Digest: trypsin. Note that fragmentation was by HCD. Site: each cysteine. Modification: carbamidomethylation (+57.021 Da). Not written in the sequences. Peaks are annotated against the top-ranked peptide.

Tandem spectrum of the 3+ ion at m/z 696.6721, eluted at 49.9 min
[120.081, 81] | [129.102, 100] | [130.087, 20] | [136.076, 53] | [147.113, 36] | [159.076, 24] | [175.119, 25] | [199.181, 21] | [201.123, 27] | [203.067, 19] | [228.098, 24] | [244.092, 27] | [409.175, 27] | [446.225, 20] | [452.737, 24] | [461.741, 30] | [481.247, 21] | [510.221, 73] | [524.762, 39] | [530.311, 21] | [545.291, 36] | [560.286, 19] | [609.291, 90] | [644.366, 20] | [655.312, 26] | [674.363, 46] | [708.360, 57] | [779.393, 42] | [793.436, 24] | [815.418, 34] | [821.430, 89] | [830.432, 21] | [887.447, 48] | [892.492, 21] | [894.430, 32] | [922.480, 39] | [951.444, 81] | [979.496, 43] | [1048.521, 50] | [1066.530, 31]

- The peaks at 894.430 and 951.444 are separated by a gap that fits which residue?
  The gap equals 57.014 and corresponds to glycine (G), which has a residue mass of 57.021.

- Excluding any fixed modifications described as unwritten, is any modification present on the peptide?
  Yes. Modification entry: oxidation on M18.

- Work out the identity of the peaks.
  147.11 -> y1 +K, 409.18 -> y3 +M[Oxidation]D, 510.22 -> y4 +T, 609.29 -> y5 +V, 708.36 -> y6 +V, 779.39 -> y7 +A, 894.43 -> y8 +D, 951.44 -> y9 +G, 530.31 -> b4, 674.36 -> b6 +SG, 821.43 -> b7 +F, 922.48 -> b8 +T, 461.74 -> b8^2, 979.50 -> b9 +G, 1066.53 -> b10 +S, 655.31 -> b13^2 +AGD, 129.10 -> y1-18, 130.09 -> y1-17, 446.23 -> y4-64, 545.29 -> y5-64, 887.45 -> y9-64, 452.74 -> b8-18^2, 481.25 -> b9-18^2, 1048.52 -> b10-18, 524.76 -> b10-18^2, 560.29 -> b11-18^2, 793.44 -> a7, 159.08 -> internal TG, 201.12 -> internal IS, 244.09 -> internal AGD, 120.08 -> imm(F), 136.08 -> imm(Y)

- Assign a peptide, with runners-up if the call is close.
  RPYISGFTGSAGDAVVTM[Oxidation]DK - 99%

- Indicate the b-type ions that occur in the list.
  b4, b6, b7, b8, b9, b10 and b13.